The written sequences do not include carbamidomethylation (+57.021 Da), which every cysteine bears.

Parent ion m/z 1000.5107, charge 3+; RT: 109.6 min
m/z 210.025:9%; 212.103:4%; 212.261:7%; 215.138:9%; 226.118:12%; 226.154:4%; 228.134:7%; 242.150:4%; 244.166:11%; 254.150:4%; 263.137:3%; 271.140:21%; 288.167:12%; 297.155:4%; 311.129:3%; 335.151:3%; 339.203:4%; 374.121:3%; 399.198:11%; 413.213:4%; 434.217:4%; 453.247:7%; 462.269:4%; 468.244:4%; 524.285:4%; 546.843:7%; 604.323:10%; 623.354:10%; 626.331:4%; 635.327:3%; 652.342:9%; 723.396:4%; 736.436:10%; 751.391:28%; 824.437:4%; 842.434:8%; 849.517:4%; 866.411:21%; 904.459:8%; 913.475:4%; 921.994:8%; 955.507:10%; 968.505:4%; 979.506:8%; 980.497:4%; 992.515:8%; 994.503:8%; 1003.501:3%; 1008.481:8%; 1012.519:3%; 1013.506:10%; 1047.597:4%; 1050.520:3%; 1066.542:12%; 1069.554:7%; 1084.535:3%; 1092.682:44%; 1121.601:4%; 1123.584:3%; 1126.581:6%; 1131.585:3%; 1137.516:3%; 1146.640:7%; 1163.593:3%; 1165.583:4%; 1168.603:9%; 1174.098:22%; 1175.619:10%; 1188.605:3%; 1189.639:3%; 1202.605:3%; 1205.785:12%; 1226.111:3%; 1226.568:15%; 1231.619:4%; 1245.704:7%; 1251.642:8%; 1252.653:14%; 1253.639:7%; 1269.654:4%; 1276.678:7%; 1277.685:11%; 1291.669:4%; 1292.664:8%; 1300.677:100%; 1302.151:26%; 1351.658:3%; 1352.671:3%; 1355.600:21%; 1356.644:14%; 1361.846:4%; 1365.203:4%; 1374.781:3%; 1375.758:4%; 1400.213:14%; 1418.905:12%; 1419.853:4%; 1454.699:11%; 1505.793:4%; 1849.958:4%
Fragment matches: 335.151 [y2], 434.217 [y3], 604.323 [y5], 751.391 [y6], 866.411 [y7], 979.506 [y8], 1066.542 [y9], 1226.568 [y10], 1355.600 [y11], 1174.098 [y20^2+], 1300.677 [y23^2+], 1400.213 [y25^2+], 271.140 [b3], 399.198 [b4], 652.342 [b7], 723.396 [b14^2+], 1165.583 [y20-17^2+], 1291.669 [y23-18^2+], 994.503 [prec-17^3+], 254.150 [int(PGV)], 297.155 [int(AQP)]
Top hit: AQAQPGVPLRELGQVVECSLDFGLVCR as its M+1 isotope
Reliability: 0.90
Next best: none
Modified residues: only the fixed ones; Calculated monoisotopic mass: 2997.5164 Da; Protein: Mucin-5B (MUC5B, Q9HC84); Precursor neutral mass: 2998.510 Da (M+1 peak); Order taken from the database: A1-Q2, P5-V7, P8-Q14, G23-L24, C26-R27

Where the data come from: Species of origin: Homo sapiens. Sample conditions: material: lung tissue; clinical group: lung adenocarcinoma tumor; method: nanoLC-MS/MS, Q Exactive Plus, data-dependent, label-free. Proteins were proteolysed with trypsin. Precursors were fragmented using HCD.